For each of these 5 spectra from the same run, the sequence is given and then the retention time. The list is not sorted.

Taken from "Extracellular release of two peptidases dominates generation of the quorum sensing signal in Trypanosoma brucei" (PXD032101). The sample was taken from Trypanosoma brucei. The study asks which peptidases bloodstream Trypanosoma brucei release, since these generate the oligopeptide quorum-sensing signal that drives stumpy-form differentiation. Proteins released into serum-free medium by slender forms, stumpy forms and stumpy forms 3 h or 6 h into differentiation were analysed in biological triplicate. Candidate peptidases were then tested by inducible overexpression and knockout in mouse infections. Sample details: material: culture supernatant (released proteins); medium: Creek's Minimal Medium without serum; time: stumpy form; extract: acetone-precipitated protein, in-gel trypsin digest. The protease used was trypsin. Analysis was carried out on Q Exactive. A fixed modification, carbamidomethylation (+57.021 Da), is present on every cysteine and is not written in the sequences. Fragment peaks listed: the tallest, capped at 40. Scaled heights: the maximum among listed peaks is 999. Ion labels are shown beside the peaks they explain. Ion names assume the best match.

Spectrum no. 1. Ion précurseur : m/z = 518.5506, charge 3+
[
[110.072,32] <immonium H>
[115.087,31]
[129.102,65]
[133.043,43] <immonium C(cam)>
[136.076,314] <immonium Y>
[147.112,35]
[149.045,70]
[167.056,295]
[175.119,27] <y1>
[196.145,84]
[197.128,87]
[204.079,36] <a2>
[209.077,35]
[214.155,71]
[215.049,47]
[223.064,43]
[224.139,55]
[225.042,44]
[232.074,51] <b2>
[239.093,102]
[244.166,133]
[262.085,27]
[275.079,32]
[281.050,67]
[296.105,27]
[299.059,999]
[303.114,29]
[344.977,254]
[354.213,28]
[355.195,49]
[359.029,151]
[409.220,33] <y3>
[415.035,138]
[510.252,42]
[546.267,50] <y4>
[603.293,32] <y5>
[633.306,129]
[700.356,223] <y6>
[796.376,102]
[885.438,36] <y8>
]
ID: ACYNCGQPGHFSR (almost certain, 99%)
Retention time: 30.5 min

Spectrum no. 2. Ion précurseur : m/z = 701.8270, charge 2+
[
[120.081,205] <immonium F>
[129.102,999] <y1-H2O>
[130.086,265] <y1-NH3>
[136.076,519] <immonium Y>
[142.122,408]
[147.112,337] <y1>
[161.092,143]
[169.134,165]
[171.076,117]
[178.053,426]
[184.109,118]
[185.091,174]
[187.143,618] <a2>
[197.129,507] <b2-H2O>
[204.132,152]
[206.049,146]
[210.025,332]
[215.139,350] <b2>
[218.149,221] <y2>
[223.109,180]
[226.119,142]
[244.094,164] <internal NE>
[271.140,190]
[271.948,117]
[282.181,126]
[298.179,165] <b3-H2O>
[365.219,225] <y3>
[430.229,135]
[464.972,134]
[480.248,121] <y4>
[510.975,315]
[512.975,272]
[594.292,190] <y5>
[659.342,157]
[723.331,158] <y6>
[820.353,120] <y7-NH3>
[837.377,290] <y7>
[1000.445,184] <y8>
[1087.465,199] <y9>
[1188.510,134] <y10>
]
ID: ITTSYNENDFAK (almost certain, 99%)
Retention time: 45.2 min

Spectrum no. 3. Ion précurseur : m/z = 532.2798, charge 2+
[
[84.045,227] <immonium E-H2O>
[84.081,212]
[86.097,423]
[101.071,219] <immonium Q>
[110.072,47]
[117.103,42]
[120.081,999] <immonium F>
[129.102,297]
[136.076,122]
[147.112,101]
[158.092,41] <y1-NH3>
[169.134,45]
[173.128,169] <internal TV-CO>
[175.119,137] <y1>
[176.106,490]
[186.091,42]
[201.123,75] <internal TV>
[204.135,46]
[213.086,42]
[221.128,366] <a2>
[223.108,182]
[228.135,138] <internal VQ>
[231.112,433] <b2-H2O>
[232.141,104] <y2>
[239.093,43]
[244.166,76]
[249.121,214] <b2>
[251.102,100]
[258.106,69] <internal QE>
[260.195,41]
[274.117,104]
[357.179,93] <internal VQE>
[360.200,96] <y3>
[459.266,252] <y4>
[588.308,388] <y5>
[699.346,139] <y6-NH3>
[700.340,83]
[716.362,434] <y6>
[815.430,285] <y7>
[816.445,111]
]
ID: FTVQEVQGR (almost certain, 99%)
Retention time: 41.2 min

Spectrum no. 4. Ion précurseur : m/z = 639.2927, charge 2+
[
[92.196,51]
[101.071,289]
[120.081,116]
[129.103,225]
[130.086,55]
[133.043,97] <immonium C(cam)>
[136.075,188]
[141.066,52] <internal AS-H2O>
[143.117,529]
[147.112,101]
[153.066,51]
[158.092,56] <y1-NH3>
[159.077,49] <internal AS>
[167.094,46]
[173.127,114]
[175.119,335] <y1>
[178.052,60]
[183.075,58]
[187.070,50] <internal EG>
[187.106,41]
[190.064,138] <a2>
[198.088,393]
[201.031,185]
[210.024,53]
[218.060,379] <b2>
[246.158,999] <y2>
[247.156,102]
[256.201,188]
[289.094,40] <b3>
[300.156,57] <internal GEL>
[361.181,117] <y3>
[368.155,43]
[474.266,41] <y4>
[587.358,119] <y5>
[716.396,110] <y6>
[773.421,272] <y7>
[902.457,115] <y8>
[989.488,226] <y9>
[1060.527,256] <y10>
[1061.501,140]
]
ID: GCASEGELLDAR (almost certain, 99%)
Retention time: 45.0 min

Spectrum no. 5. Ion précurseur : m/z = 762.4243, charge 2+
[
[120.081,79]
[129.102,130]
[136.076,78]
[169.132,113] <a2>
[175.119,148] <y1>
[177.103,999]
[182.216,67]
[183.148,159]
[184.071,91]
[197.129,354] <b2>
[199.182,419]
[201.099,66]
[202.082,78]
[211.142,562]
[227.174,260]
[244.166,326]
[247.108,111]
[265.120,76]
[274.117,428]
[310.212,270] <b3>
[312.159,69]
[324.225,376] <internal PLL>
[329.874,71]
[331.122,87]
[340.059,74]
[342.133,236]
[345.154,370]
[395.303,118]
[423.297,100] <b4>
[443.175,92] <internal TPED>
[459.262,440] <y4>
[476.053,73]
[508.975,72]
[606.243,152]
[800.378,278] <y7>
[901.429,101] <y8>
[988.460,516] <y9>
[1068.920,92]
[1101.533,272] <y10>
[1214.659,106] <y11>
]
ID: VPLLISTPEDGVQR (almost certain, 99%)
Retention time: 64.0 min